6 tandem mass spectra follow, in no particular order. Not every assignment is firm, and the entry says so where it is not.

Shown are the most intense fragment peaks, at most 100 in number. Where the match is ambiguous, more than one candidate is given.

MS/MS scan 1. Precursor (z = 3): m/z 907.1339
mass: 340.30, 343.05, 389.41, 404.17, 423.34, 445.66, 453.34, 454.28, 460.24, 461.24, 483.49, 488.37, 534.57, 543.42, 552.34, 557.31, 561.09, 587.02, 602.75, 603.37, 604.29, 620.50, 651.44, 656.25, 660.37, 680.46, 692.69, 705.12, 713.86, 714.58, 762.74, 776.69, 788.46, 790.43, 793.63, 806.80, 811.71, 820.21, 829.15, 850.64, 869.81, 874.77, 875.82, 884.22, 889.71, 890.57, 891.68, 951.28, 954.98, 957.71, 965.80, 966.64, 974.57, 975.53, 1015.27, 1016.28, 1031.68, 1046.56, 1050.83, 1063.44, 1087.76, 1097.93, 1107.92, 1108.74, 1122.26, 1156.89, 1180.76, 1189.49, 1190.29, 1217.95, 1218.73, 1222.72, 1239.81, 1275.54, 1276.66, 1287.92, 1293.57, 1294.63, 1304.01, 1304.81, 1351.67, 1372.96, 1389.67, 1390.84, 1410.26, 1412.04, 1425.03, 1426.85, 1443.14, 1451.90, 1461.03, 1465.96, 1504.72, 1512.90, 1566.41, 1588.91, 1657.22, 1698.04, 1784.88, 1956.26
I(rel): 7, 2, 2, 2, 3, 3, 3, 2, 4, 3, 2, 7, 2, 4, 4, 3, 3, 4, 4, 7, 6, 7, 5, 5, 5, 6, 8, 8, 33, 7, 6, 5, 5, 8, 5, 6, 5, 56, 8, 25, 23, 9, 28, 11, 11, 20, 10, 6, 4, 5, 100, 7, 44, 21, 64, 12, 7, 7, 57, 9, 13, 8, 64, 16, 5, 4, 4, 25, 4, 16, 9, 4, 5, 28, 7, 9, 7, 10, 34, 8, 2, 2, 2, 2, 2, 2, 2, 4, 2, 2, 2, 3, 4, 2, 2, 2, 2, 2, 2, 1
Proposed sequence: LGN(deam)GYNAVYQPDPNKLPNAVFWLK
How sure: 0.65
Other candidates: LGNGYN(deam)AVYQPDPNKLPNAVFWLK, probability 0.30
The doubt is over which residue is modified.
From protein: Na+/alanine symporter family protein (NWMN_0883, A0A0H3K7V2)
Marked peaks, taking the likeliest candidate:
m/z 974.57: y8+
m/z 1087.76: y9+
m/z 1426.85: y12+
m/z 713.86: y12++
m/z 820.21: y14++
m/z 884.22: y15++
m/z 965.80: y16++
m/z 1015.27: y17++
m/z 1050.83: y18++
m/z 1107.92: y19++
m/z 1189.49: y20++
m/z 1217.95: y21++
m/z 850.64: y22+++
m/z 1304.01: y23++
m/z 869.81: y23+++
m/z 343.05: b4+
m/z 790.43: b8+
m/z 1293.57: b12+
m/z 1504.72: b14+
m/z 1294.63: y23-H2O++
m/z 1063.44: b10-H2O+
m/z 1275.54: y22++ or b12-H2O+
m/z 975.53: y8+ isotope

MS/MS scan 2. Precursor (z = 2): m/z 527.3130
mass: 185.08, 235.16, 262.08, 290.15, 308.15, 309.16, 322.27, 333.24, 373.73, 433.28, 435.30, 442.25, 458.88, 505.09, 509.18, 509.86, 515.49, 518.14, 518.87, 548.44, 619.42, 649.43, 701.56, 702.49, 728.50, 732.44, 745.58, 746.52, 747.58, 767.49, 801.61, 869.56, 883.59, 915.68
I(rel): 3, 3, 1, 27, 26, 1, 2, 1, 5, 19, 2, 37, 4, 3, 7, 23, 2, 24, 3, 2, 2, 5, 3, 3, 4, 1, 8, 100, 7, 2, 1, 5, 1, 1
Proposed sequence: GLHPTLIHR(+10)
How sure: 0.99
PTMs: a heavy SILAC label on R9
Precursor mass error: -0.4 ppm
Cleavages seen: 6 of 8
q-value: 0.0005
From protein: Coenzyme A disulfide reductase (cdr, A6QFI1)
Marked peaks:
m/z 185.08: y1+
m/z 322.27: y2+
m/z 435.30: y3+
m/z 649.43: y5+
m/z 746.52: y6+
m/z 373.73: y6++
m/z 442.25: y7++
m/z 308.15: b3+
m/z 619.42: b6+
m/z 732.44: b7+
m/z 869.56: b8+
m/z 728.50: y6-H2O+
m/z 433.28: y7-H2O++
m/z 290.15: b3-H2O+
m/z 518.14: precursor-H2O++
m/z 747.58: y6+ isotope

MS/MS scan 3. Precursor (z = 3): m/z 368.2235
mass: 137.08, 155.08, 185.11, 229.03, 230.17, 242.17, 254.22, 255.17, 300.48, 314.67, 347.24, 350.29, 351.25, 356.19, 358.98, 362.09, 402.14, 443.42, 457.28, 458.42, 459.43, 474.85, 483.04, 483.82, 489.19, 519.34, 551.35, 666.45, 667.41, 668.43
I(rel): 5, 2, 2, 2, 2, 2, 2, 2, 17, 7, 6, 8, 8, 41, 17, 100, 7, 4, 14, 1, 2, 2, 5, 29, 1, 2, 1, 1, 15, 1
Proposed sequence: K(+8)YK(+8)PITNGR(+10)
How sure: 0.99
PTMs: a heavy SILAC label on K1, a heavy SILAC label on K3 and a heavy SILAC label on R9
Precursor mass error: -1.7 ppm
Cleavages seen: 6 of 8
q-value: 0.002
From protein: Large ribosomal subunit protein uL2 (rplB, A6QJ89)
Marked peaks:
m/z 185.11: y1+
m/z 356.19: y3+
m/z 457.28: y4+
m/z 667.41: y6+
m/z 402.14: y7++
m/z 483.82: y8++
m/z 314.67: b5-H2O++
m/z 362.09: precursor-H2O+++
m/z 458.42: y4+ isotope
m/z 668.43: y6+ isotope

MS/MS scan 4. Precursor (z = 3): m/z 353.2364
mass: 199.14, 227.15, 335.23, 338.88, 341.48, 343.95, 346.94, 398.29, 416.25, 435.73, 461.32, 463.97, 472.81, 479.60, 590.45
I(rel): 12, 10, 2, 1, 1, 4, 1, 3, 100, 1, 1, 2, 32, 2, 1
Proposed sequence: ILIQEGIK(+8)K(+8)
How sure: 0.99
PTMs: a heavy SILAC label on K8 and a heavy SILAC label on K9
Precursor mass error: -0.4 ppm
Cleavages seen: 3 of 8
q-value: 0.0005
From protein: Putative TrmH family tRNA/rRNA methyltransferase (NWMN_0494, Q9AGT0)
Marked peaks:
m/z 461.32: y4+
m/z 416.25: y7++
m/z 472.81: y8++
m/z 227.15: b2+
m/z 199.14: a2+

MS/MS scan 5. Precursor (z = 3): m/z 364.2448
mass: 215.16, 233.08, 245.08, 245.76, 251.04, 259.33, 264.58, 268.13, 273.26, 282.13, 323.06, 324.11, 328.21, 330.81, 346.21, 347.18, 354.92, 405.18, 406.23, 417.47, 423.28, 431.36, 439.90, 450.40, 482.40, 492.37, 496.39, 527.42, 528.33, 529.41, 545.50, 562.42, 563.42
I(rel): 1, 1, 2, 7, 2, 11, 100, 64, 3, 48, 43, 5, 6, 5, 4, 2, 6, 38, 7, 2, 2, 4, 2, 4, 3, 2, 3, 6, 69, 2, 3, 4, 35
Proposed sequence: VK(+8)TLLPLYK(+8)
How sure: 0.95
PTMs: a heavy SILAC label on K2 and a heavy SILAC label on K9
Precursor mass error: -0.6 ppm
Cleavages seen: 4 of 8
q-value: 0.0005
From protein: 5-methyltetrahydropteroyltriglutamate--homocysteine methyltransferase (metE, A6QE38)
Marked peaks:
m/z 431.36: y3+
m/z 528.33: y4+
m/z 264.58: y4++
m/z 496.39: y8++
m/z 450.40: b4+
m/z 563.42: b5+
m/z 282.13: b5++
m/z 330.81: b6++
m/z 529.41: y4+ isotope

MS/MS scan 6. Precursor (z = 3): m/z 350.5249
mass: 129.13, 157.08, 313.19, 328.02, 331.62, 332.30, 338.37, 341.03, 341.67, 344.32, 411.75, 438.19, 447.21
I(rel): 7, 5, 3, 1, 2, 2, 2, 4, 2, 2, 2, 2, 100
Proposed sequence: GVAR(+10)EDVQR(+10)
How sure: 0.70
Marked peaks:
m/z 313.19: y2+
m/z 447.21: y7++
m/z 157.08: b2+
m/z 438.19: y7-H2O++
m/z 129.13: a2+

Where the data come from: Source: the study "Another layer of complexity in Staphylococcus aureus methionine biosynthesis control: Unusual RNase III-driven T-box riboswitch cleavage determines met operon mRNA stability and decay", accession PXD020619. The sample under study is from Staphylococcus aureus subsp. aureus str. Newman. Digestion was done with trypsin. Low-resolution MS/MS; allow 0.5 m/z on fragment masses.